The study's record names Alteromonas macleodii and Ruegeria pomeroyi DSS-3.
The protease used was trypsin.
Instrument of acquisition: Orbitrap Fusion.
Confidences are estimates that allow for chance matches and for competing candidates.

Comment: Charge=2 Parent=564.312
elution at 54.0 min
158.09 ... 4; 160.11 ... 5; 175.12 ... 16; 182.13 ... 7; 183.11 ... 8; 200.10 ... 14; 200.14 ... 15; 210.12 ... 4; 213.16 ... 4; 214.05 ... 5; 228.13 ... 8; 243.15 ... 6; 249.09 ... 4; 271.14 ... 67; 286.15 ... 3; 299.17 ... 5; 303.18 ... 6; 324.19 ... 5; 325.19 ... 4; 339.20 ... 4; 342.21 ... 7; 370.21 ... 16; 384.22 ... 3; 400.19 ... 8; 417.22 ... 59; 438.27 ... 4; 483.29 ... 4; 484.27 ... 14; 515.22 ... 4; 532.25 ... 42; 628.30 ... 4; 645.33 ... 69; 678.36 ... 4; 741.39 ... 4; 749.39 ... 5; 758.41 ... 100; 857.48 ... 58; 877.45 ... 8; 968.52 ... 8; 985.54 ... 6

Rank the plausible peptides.
  AAQVLLDNGAR: 0.99

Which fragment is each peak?
y7 = 758.41, y6 = 645.33, b3 = 271.14, y4 = 417.22, y8 = 857.48, y5 = 532.25, y1 = 175.12, b4 = 370.21, internal QV-28 = 200.14, internal AQ = 200.10, y9-18(2+) = 484.27, y9-17 = 968.52, y4-17 = 400.19, internal QV = 228.13, a4 = 342.21, y9 = 985.54, y3 = 303.18, a3 = 243.15, internal AQV = 299.17, y5-17 = 515.22, b5 = 483.29, y1-17 = 158.09, y6-17 = 628.30, y7-17 = 741.39, internal VL = 213.16, y3-17 = 286.15

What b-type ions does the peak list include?
b3, b4 and b5.